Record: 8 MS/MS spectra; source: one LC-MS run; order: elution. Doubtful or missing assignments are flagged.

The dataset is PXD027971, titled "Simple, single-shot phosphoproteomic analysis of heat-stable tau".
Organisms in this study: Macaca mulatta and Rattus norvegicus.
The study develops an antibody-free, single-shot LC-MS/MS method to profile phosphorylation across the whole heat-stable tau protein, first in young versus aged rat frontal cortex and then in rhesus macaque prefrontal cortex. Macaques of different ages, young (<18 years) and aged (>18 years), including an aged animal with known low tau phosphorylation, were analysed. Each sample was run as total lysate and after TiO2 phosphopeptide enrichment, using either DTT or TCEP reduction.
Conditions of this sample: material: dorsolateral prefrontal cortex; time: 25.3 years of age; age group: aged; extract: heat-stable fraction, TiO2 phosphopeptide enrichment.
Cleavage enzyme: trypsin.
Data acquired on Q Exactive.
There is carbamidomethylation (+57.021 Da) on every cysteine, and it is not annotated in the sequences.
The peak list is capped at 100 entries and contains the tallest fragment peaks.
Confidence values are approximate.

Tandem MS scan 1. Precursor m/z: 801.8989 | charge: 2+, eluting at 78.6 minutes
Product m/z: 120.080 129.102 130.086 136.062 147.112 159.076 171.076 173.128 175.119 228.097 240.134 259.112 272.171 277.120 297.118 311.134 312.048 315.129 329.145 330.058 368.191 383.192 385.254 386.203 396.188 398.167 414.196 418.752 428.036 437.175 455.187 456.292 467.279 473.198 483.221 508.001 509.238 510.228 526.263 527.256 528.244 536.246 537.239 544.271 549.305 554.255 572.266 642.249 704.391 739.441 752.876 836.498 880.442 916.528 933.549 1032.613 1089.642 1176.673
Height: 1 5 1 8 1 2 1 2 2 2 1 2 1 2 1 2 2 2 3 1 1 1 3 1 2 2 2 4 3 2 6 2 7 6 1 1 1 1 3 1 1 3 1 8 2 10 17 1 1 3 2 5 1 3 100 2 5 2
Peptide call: SAS[Phospho]TSGVPPPSVAPLR [70%]; else SAST[Phospho]SGVPPPSVAPLR [20%]; else S[Phospho]ASTSGVPPPSVAPLR [10%]
Positional isomers that this scan does not fully resolve.
Fragment matches under the best match: 933.549 y9 | 572.266 b7-H3PO4 | 467.279 y9²⁺ | 473.198 b6-H3PO4 | 836.498 y8 | 1089.642 y11 | 418.752 y8²⁺ | 739.441 y7 | 916.528 y9-NH3 | 329.145 b4-H3PO4 | 385.254 y3 | 1176.673 y12 | 228.097 b3-H3PO4 | 456.292 y4 | 159.076 b2 | 1032.613 y10 | 549.305 internal-PPPSVA | 175.119 y1

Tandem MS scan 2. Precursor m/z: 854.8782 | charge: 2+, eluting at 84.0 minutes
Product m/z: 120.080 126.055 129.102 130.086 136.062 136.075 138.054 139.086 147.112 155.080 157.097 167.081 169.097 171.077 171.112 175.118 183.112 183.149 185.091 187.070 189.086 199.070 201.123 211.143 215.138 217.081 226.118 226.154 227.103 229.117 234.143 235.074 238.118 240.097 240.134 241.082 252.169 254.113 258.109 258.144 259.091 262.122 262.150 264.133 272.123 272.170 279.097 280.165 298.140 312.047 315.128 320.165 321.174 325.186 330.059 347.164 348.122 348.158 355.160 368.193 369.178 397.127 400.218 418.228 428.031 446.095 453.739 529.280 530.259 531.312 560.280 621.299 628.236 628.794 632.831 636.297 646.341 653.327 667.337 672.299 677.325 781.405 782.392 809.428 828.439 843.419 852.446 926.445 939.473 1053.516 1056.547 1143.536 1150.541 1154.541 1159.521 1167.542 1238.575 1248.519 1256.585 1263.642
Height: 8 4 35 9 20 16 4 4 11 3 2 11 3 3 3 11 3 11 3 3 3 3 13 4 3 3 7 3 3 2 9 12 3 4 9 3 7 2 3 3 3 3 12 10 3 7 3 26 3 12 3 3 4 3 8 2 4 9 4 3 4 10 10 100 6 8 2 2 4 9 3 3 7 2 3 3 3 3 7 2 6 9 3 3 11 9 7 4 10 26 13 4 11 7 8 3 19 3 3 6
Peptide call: YDS[Phospho]PINSASYIPSSK [99%]
Molecular formula: C72H110N17O29P
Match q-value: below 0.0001
Fragment matches: 418.228 y4 | 129.102 y1-H2O | 1053.516 y10 | 136.075 imm(Y) | 147.112 y1 | 939.473 y9 | 400.218 y4-H2O | 781.405 y7 | 130.086 y1-NH3 | 234.143 y2 | 531.312 y5 | 446.095 b3 | 852.446 y8 | 1263.642 y12 | 348.122 b3-H3PO4 | 321.174 y3 | 325.186 internal-PIN | 279.097 b2 | 272.123 internal-PSS | 254.113 internal-PSS-H2O | 672.299 b6-H3PO4

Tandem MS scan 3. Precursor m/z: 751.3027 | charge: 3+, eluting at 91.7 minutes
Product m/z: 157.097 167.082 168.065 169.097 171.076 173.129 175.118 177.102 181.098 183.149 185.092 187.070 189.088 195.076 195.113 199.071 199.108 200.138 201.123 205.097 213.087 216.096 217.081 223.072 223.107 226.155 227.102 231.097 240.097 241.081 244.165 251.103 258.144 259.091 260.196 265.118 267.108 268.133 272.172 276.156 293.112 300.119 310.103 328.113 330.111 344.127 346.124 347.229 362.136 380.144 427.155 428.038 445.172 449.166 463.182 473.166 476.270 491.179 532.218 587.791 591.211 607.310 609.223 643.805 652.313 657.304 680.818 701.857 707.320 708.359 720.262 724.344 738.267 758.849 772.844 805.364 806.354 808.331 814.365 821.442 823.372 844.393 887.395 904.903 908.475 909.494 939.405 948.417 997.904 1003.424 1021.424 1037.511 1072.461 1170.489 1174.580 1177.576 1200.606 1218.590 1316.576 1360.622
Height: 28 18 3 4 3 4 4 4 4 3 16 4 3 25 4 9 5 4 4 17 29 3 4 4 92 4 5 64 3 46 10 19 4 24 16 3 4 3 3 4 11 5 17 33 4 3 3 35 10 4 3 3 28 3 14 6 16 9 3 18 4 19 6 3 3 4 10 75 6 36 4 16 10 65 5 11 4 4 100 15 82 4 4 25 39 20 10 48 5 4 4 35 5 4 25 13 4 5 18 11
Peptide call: EESYES[Phospho]SGEHESLTMESLK [95%]
Molecular formula: C89H139N22O42PS
Fragment matches: 223.107 internal-SY-CO | 823.372 y15-H3PO4²⁺ | 758.849 y14-H3PO4²⁺ | 231.097 a2 | 948.417 y17-H3PO4²⁺ | 241.081 b2-H2O | 908.475 y8 | 708.359 y6 | 1037.511 y9 | 347.229 y3 | 328.113 b3-H2O | 1174.580 y10 | 904.903 y16-H3PO4²⁺ | 259.091 b2 | 607.310 y5 | 251.103 internal-SY | 587.791 y10²⁺ | 724.344 y13²⁺ | 260.196 y2 | 476.270 y4 | 821.442 y7 | 293.112 internal-YE | 362.136 internal-TME | 680.818 y12²⁺ | 199.071 internal-ES-H2O | 491.179 b4-H2O | 380.144 internal-ESY | 201.123 internal-SL | 217.081 internal-ES | 173.129 internal-SL-CO | 267.108 internal-EH | 187.070 internal-GE | 643.805 y11-NH3²⁺ | 346.124 b3 | 652.313 y11²⁺ | 344.127 internal-TME-H2O | 449.166 internal-TMES | 189.088 internal-ES-CO | 265.118 internal-YE-CO

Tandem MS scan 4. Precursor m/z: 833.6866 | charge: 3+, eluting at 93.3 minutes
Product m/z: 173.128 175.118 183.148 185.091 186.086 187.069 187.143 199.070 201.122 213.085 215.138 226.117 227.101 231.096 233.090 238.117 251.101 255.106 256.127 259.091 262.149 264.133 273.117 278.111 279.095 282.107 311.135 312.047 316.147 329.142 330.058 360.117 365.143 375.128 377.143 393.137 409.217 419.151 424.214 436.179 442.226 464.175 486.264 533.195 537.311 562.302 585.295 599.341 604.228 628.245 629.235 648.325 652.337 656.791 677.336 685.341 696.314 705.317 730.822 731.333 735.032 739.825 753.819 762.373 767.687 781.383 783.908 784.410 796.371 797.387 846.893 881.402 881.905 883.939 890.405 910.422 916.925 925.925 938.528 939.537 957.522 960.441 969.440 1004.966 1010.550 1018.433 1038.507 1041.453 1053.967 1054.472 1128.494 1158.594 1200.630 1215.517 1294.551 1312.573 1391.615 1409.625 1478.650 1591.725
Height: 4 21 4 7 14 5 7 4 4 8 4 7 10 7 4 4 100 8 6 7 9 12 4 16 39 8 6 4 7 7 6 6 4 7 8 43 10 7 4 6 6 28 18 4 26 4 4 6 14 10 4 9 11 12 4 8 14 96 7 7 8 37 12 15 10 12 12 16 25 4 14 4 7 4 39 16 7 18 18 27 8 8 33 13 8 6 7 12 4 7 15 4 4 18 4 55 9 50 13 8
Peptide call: DYNASASTIS[Phospho]PPSSMEEDKFSR [99%]
Molecular formula: C101H156N27O43PS
Fragment matches: 251.101 a2 | 705.317 y12²⁺ | 1312.573 y11 | 1409.625 y12 | 393.137 b3 | 279.095 b2 | 890.405 y16-H3PO4²⁺ | 739.825 y13-H3PO4²⁺ | 969.440 y18-H3PO4²⁺ | 464.175 b4 | 537.311 y4 | 796.371 y14-H3PO4²⁺ | 175.118 y1 | 925.925 y17-H3PO4²⁺ | 1215.517 y10 | 910.422 y7 | 278.111 internal-YN | 1128.494 y9 | 186.086 internal-NA | 846.893 y15-H3PO4²⁺ | 696.314 y12-H2O²⁺ | 604.228 b6-H2O | 1004.966 y19-H3PO4²⁺ | 1478.650 y13-H3PO4 | 781.383 y6 | 1041.453 y8 | 656.791 y11²⁺ | 652.337 y5 | 409.217 y3 | 1391.615 y12-H2O | 262.149 y2 | 1591.725 y14-H3PO4 | 255.106 internal-NAS-H2O | 231.096 internal-EE-CO | 185.091 internal-PS | 375.128 b3-H2O | 187.143 internal-TI-CO | 259.091 internal-EE | 436.179 a4 | 1018.433 y18²⁺ | 365.143 a3 | 215.138 internal-TI | 1294.551 y11-H2O | 533.195 b5-H2O | 273.117 internal-NAS

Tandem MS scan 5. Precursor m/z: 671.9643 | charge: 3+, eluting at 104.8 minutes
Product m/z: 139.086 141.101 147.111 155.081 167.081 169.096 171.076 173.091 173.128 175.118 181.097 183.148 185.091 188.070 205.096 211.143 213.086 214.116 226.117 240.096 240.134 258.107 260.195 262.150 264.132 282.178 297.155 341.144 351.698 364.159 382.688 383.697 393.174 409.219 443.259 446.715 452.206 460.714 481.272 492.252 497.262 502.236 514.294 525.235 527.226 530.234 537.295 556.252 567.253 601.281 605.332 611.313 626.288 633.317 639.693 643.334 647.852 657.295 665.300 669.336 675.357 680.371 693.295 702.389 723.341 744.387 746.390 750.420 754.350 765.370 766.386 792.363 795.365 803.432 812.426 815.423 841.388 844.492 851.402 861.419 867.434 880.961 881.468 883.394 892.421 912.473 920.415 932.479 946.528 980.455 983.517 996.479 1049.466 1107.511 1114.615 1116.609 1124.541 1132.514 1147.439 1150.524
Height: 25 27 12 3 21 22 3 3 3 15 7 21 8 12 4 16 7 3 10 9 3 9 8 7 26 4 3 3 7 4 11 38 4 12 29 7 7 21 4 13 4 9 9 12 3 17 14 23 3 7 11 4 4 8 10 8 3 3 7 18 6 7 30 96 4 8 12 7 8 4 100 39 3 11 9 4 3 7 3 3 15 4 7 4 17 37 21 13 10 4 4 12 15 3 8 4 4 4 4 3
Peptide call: S[Phospho]PPEHYVQETPLM[Oxidation]FSR [99%]
Molecular formula: C86H129N22O30PS
Fragment matches: 766.386 y6 | 702.389 y6-CH4SO | 792.363 b7-H3PO4 | 383.697 y6²⁺ | 693.295 b6-H3PO4 | 264.132 b3-H3PO4 | 556.252 y4 | 167.081 b2-H3PO4 | 920.415 b8-H3PO4 | 460.714 b8-H3PO4²⁺ | 669.336 y5 | 530.234 b5-H3PO4 | 175.118 y1 | 867.434 y7 | 1049.466 b9-H3PO4 | 492.252 y4-CH4SO | 932.479 y8-CH4SO | 409.219 y3 | 996.479 y8 | 525.235 b9-H3PO4²⁺ | 803.432 y7-CH4SO | 754.350 b13-H3PO4²⁺ | 351.698 y6-CH4SO²⁺ | 262.150 y2 | 393.174 b4-H3PO4 | 1124.541 y9 | 723.341 internal-PPEHYV | 1147.439 b9 | 626.288 internal-PEHYV | 364.159 internal-PEH | 1107.511 y9-NH3 | 527.226 internal-PEHY

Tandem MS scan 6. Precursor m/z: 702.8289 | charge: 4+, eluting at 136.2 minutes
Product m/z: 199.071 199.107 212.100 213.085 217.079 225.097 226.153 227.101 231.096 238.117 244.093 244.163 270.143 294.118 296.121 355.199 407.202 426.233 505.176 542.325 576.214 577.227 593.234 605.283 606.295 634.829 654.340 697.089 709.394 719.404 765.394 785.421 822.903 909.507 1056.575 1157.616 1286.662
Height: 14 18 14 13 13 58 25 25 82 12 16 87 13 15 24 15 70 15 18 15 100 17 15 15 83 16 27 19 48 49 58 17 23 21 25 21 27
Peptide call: SHS[Phospho]LAQPSEFDSGVETFSIHAEKPK [95%]
Molecular formula: C120H183N32O44P
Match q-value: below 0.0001
Fragment matches: 576.214 b5 | 244.163 y2 | 606.295 b6-H3PO4 | 231.096 internal-ET | 407.202 b4-H3PO4 | 765.394 y14²⁺ | 225.097 b2 | 709.394 y6 | 1286.662 y11 | 1056.575 y9 | 226.153 y2-H2O | 822.903 y15²⁺ | 1157.616 y10 | 909.507 y8 | 505.176 b4 | 634.829 y11-H2O²⁺ | 426.233 internal-AEKP | 355.199 y6²⁺ | 294.118 b3-H3PO4 | 199.071 internal-SE-H2O | 213.085 internal-ET-H2O | 217.079 internal-SE

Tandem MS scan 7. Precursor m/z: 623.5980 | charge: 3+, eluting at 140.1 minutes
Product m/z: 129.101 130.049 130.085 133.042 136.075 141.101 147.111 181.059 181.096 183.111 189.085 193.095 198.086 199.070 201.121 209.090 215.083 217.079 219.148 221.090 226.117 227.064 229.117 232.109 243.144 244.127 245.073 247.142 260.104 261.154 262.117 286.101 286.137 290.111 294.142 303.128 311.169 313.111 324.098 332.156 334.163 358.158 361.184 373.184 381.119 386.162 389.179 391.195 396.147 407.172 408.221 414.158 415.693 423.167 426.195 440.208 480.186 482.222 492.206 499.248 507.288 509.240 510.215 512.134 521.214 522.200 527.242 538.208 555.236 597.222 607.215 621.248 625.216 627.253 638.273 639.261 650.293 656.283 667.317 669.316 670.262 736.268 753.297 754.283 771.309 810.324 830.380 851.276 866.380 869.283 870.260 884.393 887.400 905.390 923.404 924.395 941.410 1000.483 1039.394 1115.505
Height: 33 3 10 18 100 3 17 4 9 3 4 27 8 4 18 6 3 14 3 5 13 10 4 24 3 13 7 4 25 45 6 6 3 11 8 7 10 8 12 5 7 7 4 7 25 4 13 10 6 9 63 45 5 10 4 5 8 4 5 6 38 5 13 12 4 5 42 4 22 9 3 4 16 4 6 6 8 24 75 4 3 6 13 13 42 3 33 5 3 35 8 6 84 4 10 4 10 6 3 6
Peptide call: TDS[Phospho]QLEDLGYCVFNK [80%]; else T[Phospho]DSQLEDLGYCVFNK [20%]
Positional isomers that this scan does not fully resolve.
Fragment matches under the best match: 136.075 imm(Y) | 887.400 y7 | 667.317 y5 | 408.221 y3 | 261.154 y2 | 414.158 b4-H3PO4 | 527.242 b5-H3PO4 | 771.309 b7-H3PO4 | 507.288 y4 | 869.283 b7 | 129.101 y1-H2O | 830.380 y6 | 193.095 internal-GY-CO | 381.119 internal-GYC | 260.104 internal-CV | 232.109 internal-CV-CO | 656.283 b6-H3PO4 | 201.121 internal-DL-CO | 133.042 imm(C(cam)) | 147.111 y1 | 625.216 b5 | 217.079 b2 | 244.127 y2-NH3 | 512.134 b4 | 324.098 internal-YC | 423.167 internal-YCV | 391.195 y3-NH3 | 941.410 b9-H3PO4 | 130.085 y1-NH3 | 227.064 internal-ED-H2O | 597.222 a5 | 407.172 internal-CVF | 650.293 y5-NH3 | 480.186 internal-GYCV | 245.073 internal-ED | 358.158 internal-LED | 334.163 y5²⁺ | 286.101 b3-H3PO4 | 1000.483 y8 | 262.117 internal-FN | 884.393 b8-H3PO4 | 1115.505 y9 | 851.276 b7-H2O | 415.693 y6²⁺ | 221.090 internal-GY | 199.070 b2-H2O | 229.117 internal-DL | 521.214 internal-CVFN | 247.142 internal-VF | 361.184 internal-VFN | 189.085 a2 | 219.148 internal-VF-CO | 286.137 internal-DLG | 243.144 y2-H2O | 1039.394 b9

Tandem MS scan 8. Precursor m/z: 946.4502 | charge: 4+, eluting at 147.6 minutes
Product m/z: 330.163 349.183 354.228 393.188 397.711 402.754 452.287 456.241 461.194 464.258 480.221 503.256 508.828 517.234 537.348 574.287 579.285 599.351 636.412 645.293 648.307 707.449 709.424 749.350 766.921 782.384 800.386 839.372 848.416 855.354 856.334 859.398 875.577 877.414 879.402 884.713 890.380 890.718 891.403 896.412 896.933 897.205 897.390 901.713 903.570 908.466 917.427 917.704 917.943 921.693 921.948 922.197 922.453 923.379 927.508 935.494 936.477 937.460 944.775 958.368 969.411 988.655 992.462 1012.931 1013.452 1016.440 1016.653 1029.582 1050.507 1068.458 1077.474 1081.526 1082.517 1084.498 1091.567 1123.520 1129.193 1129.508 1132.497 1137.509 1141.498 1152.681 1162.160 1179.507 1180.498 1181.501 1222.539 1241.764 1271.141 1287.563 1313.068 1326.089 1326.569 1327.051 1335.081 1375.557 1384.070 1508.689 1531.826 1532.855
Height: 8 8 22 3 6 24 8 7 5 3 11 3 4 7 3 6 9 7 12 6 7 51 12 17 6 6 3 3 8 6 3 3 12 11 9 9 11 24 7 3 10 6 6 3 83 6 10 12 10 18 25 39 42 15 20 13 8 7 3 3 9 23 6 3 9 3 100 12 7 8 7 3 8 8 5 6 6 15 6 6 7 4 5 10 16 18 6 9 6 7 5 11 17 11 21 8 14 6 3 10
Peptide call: RPGIIVAPVLPGAYQQSHSQGYGYMHQTS[Phospho]VSSMR [75%]; else RPGIIVAPVLPGAYQQSHSQGYGYMHQT[Phospho]SVSSMR [10%]
Positional isomers that this scan does not fully resolve.
Fragment matches under the best match: 1016.653 b10 | 903.570 b9 | 707.449 b7 | 922.453 precursor-H3PO4⁴⁺+2i | 922.197 precursor-H3PO4⁴⁺+i | 921.948 precursor-H3PO4⁴⁺ | 402.754 b8²⁺ | 988.655 a10 | 354.228 b7²⁺ | 1335.081 y24-H3PO4²⁺ | 749.350 y7-H3PO4 | 1384.070 y24²⁺ | 636.412 b6 | 875.577 a9 | 877.414 y8-H3PO4 | 480.221 y4 | 1241.764 b13 | 969.411 y17-H3PO4²⁺ | 579.285 y5 | 1375.557 y24-NH3²⁺ | 452.287 b9²⁺ | 517.234 internal-PGAYQ | 648.307 y6-H3PO4 | 645.293 internal-PGAYQQ | 508.828 b10²⁺ | 393.188 y3 | 537.348 b5 | 1012.931 y18-H3PO4²⁺ | 958.368 y8-NH3